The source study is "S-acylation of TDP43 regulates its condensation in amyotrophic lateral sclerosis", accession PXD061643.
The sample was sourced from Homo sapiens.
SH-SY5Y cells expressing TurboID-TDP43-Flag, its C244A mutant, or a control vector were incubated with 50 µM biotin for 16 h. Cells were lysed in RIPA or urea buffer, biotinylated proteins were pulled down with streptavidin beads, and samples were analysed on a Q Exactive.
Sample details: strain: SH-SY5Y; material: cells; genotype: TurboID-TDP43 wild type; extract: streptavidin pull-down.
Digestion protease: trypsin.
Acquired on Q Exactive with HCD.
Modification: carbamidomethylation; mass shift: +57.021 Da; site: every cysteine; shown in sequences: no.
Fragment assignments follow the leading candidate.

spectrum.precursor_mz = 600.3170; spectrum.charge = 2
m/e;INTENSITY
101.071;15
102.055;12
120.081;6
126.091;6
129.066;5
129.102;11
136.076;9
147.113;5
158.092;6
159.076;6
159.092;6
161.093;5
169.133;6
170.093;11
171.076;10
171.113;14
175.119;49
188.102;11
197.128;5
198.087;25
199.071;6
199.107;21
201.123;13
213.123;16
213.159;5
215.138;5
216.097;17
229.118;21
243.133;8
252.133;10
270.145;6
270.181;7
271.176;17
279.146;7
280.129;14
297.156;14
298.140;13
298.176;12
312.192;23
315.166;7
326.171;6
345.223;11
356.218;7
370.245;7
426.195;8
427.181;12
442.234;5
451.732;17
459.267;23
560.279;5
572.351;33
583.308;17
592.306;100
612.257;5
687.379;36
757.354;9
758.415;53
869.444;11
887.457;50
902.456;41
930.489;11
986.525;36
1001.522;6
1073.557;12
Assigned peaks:
* 175.119 = y1
* 902.456 = y8
* 451.732 = y8(2+)
* 1001.522 = y9
* 199.107 = b2
* 298.176 = b3
* 158.092 = y1-NH3
* 171.113 = a2
* 270.181 = a3
Call: TPVPSDIDISR (confidence 0.35)
Observed mass: 1198.619 Da